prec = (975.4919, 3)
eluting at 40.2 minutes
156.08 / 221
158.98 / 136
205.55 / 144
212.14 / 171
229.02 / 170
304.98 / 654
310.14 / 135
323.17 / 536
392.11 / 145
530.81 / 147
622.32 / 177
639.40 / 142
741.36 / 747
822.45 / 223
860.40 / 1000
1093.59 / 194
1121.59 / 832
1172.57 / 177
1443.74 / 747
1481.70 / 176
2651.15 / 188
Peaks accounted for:
156.08 y1 +H
860.40 y8
1172.57 y11 +PSK
1481.70 y14 +PPD
741.36 y14++
822.45 b8
1121.59 b11 +PTT
1443.74 b14 +PPQ
1093.59 a11
323.17 internal PPQ
622.32 internal PTTPPQ
Putative peptide: RPTTPAPTPTTPPQPPDPSKPPPGPMQH
Estimated confidence: 60%

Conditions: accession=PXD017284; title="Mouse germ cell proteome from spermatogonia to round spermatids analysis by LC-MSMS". Species of origin: Mus musculus. Sample conditions: material: male germ cells; fraction: fraction 4. Digestion protease: trypsin. Which instrument and fragmentation? Q Exactive HF and HCD.